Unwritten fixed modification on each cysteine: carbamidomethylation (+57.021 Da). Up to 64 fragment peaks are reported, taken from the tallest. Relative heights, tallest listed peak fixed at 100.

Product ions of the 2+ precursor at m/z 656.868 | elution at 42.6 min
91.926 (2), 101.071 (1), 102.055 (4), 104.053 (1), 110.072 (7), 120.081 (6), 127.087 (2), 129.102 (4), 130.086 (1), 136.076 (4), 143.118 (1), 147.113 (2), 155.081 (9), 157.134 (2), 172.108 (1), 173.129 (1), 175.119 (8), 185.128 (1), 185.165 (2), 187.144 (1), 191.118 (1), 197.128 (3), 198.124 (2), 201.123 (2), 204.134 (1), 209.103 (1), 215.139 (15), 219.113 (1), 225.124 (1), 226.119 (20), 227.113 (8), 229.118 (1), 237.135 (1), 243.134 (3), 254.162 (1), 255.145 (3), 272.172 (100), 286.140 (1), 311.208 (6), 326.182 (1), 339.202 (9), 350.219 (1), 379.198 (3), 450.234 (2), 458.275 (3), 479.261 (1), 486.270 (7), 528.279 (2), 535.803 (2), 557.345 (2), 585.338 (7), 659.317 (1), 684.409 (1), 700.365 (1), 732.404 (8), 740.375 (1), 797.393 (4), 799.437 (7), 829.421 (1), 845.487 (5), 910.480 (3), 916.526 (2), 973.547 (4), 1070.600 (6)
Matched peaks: y1 175.119, y2 272.172, y4 486.270, y5 585.338, y6 732.404, y7 845.487, y8 916.526, y9 973.547, y10 1070.600, y10++ 535.803, b2 243.134, y2-H2O 254.162, y2-NH3 255.145, b2-H2O 225.124, b4-H2O 379.198, b5-H2O 450.234, a1 102.055, a2 215.139, internal PG-CO 127.087, internal PG 155.081, internal AL-CO 157.134, internal AL 185.128, internal PGA 226.119, internal LPGA 339.202, immonium F 120.081
ID: ELPGALFVVDPR [firm]
Modifications: none
Elemental formula: C61H97N15O17
Calculated mass: 1311.7187 Da
Explained intensity: 72%
Cleavages seen: 9 of 11
Protein: Small ribosomal subunit protein uS2 (rpsB, A3DE59)
Protein's organism: Acetivibrio thermocellus
Precursor neutral mass: 1311.721 Da
Residues whose order the peaks leave open: E1-L2, V9-D10

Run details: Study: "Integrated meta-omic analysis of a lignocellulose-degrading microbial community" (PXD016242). enzyme=trypsin. The instrument in this experiment was Q Exactive; ions were fragmented by HCD.